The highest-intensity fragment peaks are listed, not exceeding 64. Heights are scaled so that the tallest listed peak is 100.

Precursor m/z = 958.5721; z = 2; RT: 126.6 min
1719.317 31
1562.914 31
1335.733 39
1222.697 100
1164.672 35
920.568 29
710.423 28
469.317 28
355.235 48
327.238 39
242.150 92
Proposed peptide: IAGIILNGPFPLPEPIVR, probability 0.90
Mods: none | Calculated mass: 1915.1295 Da | Error: +0.1 ppm | Matched intensity: 62% | Bond coverage: 6 of 17 | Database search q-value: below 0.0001 | Measured neutral mass: 1915.130 Da | Stretches of unproven order: I1-G3, N7-G8, P9-F10, P11-L12, P13-R18
Peak identities:
1719.317 31 <none>
1562.914 31 <none>
1335.733 39 <y12>
1222.697 100 <none>
1164.672 35 <y10>
920.568 29 <y8>
710.423 28 <y6>
469.317 28 <none>
355.235 48 <b4>
327.238 39 <a4>
242.150 92 <b3>

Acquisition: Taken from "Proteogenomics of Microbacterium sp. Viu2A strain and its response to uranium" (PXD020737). Organism: Microbacterium sp. Sample conditions: strain: Viu2A. The digesting enzyme was trypsin. Instrument for these spectra: Q Exactive HF.